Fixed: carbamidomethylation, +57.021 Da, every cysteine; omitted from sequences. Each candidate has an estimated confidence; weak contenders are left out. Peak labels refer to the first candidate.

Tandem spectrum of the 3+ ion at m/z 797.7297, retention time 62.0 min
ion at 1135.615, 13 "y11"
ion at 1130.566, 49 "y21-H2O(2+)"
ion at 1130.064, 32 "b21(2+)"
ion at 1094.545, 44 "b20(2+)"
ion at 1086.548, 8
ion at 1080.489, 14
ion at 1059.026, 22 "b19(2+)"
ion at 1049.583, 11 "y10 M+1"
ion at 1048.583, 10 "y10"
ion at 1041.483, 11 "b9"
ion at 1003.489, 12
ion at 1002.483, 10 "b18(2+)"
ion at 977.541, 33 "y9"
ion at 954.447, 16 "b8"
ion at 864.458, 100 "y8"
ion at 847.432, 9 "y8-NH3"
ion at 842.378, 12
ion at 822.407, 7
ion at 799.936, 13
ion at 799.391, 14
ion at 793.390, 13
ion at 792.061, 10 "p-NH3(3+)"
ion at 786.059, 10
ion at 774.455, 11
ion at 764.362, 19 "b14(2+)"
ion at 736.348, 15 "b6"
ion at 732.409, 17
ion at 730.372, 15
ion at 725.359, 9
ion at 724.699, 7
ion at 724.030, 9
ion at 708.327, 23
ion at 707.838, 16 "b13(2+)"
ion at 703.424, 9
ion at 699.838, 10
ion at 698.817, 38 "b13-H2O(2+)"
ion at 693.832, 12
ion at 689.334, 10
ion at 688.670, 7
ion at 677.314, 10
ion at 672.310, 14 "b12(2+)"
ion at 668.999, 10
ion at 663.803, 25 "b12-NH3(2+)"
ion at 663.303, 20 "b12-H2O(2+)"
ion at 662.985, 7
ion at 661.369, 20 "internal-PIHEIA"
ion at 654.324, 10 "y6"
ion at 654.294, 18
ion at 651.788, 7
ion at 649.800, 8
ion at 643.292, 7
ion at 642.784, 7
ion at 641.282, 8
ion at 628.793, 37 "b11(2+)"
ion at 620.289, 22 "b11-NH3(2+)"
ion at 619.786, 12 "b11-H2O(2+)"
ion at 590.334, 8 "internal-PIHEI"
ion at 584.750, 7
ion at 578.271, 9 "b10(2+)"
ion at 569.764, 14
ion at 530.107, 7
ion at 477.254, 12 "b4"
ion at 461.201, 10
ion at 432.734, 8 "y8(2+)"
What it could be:
- IPEHCVFASNTSALPIHEIAAN	0.99
Modifications: only the fixed ones; Molecular formula: C105H163N29O33S; Cleavages seen: 14 of 21; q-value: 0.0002; Measured neutral mass: 2390.167 Da; Specificity: one end was not made by the enzyme

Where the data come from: Species of origin: Adineta vaga. Conditions of this sample: material: whole animal soluble protein extract. Digestion enzyme: trypsin. What were the spectra measured on? timsTOF Pro.